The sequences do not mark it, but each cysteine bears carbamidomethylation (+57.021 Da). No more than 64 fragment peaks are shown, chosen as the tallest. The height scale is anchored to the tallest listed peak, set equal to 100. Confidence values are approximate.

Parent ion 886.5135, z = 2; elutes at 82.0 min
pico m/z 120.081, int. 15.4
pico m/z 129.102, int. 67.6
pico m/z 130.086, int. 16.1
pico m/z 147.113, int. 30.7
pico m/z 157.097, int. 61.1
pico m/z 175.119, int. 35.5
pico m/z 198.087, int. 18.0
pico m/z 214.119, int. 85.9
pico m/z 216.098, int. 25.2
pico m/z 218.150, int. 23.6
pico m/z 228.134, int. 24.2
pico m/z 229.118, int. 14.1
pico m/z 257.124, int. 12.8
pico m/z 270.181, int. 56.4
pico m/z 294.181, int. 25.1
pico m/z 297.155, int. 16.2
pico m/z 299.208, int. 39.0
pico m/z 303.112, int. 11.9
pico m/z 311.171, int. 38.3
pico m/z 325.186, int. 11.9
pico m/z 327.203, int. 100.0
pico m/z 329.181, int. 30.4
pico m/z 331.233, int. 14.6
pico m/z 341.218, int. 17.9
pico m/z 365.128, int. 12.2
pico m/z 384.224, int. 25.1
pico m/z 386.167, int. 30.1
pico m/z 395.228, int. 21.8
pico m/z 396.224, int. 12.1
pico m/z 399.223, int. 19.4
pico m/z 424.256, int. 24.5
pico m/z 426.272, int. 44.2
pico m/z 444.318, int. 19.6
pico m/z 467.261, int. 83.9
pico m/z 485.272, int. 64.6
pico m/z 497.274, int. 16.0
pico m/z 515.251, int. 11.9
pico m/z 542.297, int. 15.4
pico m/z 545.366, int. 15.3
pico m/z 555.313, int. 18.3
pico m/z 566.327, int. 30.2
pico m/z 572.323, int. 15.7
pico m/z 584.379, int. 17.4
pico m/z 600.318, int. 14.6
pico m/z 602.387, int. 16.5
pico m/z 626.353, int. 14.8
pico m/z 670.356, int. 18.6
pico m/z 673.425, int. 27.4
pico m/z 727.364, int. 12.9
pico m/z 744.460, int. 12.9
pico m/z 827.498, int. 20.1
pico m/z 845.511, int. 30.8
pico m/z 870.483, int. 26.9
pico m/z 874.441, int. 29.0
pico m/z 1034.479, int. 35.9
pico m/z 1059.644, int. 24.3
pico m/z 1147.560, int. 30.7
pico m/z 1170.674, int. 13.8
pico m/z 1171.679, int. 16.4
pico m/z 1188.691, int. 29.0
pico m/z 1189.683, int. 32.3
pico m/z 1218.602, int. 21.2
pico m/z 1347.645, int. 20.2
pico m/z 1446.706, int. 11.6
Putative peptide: [Carbamyl]-LLNTVETLTAAGTLIAK
Estimated confidence: high, 99%
PTMs: carbamylation on the N-terminus
Elemental formula: C78H138N20O26
Calculated mass: 1771.0091 Da
Precursor mass error: +1.9 ppm
Intensity explained: 50%
Protein's organism: Homo sapiens
Peak assignments: a1 at 129.102, y1-NH3 at 130.086, y1 at 147.113, b1 at 157.097, int NT-H2O at 198.087, int NT at 216.098, y2 at 218.150, int LN at 228.134, int VE at 229.118, b2 at 270.181, int LNT-H2O at 311.171, int LNT at 329.181, y3 at 331.233, b3 at 384.224, y4 at 444.318, b4-H2O at 467.261, b4 at 485.272, y5 at 545.366, b5-H2O at 566.327, y6-H2O at 584.379, y6 at 602.387, y7 at 673.425, y8 at 744.460, y9-H2O at 827.498, y9 at 845.511, y11 at 1059.644, y12-H2O at 1170.674, y12-H2O iso1 at 1171.679, y12 at 1188.691

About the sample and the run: The sample was obtained from Homo sapiens. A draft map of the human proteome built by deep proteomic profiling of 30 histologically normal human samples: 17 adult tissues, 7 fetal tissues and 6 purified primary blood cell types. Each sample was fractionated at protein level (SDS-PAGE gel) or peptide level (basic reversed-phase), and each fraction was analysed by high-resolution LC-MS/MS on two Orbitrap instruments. Peptide fragmentation: HCD.